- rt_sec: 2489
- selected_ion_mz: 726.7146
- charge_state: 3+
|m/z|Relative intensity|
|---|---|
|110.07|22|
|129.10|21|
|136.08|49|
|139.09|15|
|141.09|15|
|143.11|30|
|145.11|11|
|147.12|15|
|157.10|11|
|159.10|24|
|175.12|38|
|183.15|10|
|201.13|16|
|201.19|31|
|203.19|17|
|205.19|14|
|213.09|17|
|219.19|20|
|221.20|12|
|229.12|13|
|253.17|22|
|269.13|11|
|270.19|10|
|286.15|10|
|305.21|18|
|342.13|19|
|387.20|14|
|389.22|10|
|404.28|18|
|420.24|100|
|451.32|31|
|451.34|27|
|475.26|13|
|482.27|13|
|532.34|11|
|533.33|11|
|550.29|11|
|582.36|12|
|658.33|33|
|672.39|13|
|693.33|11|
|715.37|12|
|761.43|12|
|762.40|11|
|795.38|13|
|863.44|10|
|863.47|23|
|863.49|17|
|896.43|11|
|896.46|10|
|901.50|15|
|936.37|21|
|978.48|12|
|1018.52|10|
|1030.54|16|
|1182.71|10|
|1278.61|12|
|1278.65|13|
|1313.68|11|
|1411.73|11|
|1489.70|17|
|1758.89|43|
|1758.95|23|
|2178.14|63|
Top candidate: [+304.2054]-DLRPDEVADLFQATQR (confidence 90%)
Modified residues: an iTRAQ 8-plex tag on the N-terminus | Chemical formula: C87[13C]7H152N27[15N]O31 | Calculated mass: 2177.1383 Da | Precursor mass error: -7.5 ppm | Bond coverage: 7 of 15 | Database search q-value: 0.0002 | Source protein: Bis(5'-adenosyl)-triphosphatase (C20orf27, A0ABI7Y9K6) | Protein positions: 98-113 | Organism: Felis catus | Neutral mass: 2177.122 Da | Order not shown by the fragments: R3-D5, V7-D9, L10-Q12, A13-Q15
Peak identities: y1+ 175.12; y2-NH3+ 286.15; y3-NH3+ 387.20; int(LFQ) 389.22; b1+ 420.24; y4+ 475.26; int(LRPD) 482.27; b2+ 533.33; b9++ 658.33; b3-NH3+ 672.39; y7+ 863.47; b5+ 901.50; b6+ 1030.54; b10-NH3+ 1411.73; y15+ 1758.89; p+ 2178.14

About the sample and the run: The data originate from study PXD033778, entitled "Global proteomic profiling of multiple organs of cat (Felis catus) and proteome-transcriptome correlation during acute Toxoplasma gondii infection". Species sampled: Felis catus. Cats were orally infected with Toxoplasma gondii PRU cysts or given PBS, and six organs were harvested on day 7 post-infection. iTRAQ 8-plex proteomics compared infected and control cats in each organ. Sample conditions: time: 7 days post-infection. The proteins underwent trypsin digestion. The spectra were recorded on TripleTOF 5600.